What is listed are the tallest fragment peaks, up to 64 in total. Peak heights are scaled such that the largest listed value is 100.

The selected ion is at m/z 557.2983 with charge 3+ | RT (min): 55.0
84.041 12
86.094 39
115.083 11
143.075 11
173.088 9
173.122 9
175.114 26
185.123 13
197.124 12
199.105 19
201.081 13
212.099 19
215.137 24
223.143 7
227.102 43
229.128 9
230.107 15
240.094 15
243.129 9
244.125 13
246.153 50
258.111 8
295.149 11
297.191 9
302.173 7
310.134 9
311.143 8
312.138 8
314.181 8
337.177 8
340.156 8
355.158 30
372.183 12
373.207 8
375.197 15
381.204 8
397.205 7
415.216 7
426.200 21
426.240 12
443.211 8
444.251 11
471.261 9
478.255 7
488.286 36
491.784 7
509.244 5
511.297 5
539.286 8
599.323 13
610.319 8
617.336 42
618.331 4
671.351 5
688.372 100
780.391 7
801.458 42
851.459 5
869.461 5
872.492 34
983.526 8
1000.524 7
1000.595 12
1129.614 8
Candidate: AASLTPEQALAELEAR
Certainty: almost certain
Cleavages seen: 12 of 15 | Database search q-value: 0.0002 | Measured neutral mass: 1668.873 Da | Order not fixed by the main ion series: A1-S3, L4-T5
Annotation: 86.094 -> Imm-L/I | 115.083 -> a2 | 175.114 -> y1 | 199.105 -> int. TP | 212.099 -> b3-H2O | 215.137 -> int. LT | 227.102 -> int. PE | 229.128 -> y2-NH3 | 230.107 -> b3 | 246.153 -> y2 | 258.111 -> int. EQ | 302.173 -> int. SLT | 372.183 -> int. ELE | 373.207 -> int. ASLT | 375.197 -> y3 | 426.200 -> int. PEQA | 426.240 -> b5-H2O | 444.251 -> b5 | 471.261 -> y4-NH3 | 488.286 -> y4 | 491.784 -> y9-H2O²⁺ | 539.286 -> int. PEQAL | 599.323 -> y5-H2O | 610.319 -> int. PEQALA | 617.336 -> y5 | 618.331 -> y5 M+1 | 671.351 -> y6-NH3 | 688.372 -> y6 | 780.391 -> b8-H2O | 801.458 -> y7 | 851.459 -> b9-H2O | 869.461 -> b9 | 872.492 -> y8 | 983.526 -> y9-NH3 | 1000.524 -> y9 | 1129.614 -> y10

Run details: Phosphopeptide enrichment by HAMMOC (hydroxy acid-modified metal oxide chromatography) followed by LC-MS/MS; some runs analyse a precipitate fraction. Protein cleavage by trypsin.